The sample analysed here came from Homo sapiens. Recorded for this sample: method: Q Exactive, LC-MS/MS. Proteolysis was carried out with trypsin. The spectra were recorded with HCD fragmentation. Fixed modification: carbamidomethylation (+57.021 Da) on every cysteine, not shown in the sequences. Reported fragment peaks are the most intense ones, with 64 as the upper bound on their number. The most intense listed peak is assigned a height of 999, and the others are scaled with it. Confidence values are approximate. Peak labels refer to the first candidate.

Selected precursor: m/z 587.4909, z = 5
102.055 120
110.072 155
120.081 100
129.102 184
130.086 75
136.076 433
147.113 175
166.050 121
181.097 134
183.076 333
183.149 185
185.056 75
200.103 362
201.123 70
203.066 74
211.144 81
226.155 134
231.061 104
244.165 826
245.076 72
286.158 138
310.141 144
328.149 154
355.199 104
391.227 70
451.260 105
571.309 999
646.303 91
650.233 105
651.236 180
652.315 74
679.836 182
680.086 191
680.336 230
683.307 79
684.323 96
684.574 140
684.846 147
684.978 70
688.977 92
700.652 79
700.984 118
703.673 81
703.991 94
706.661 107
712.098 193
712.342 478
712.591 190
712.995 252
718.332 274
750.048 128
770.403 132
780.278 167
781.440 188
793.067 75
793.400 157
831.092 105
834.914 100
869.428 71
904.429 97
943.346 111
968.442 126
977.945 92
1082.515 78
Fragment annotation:
y(5)	571.309
y(2)	244.165
b(2)	200.103
b(2)-NH3	183.076
b(19) 3+	718.332
y(7)	781.440
y(1)-H2O	129.102
y(1)	147.113
y(21) 3+ isotope	793.400
immonium H	110.072
internal-PTE	328.149
internal-PTE-H2O	310.141
y(5) 2+	286.158
y(2)-H2O	226.155
y(14) 2+	770.403
y(20) 3+	750.048
immonium E	102.055
y(3)-H2O	355.199
y(21) 3+	793.067
y(1)-NH3	130.086
y(7) 2+	391.227
Sequence: AQEDLEGRTQHETTRDPSTPLPTEPK (90%)
Mods: none
Theoretical neutral mass: 2932.4163 Da
Precursor error: +0.6 ppm
Matched intensity: 46%
Cleavages seen: 8 of 25
Protein's organism: Homo sapiens
Order not fixed by the main ion series: A1-Q2, E3-L5, G7-E12, T13-T19, P20-L21, P22-E24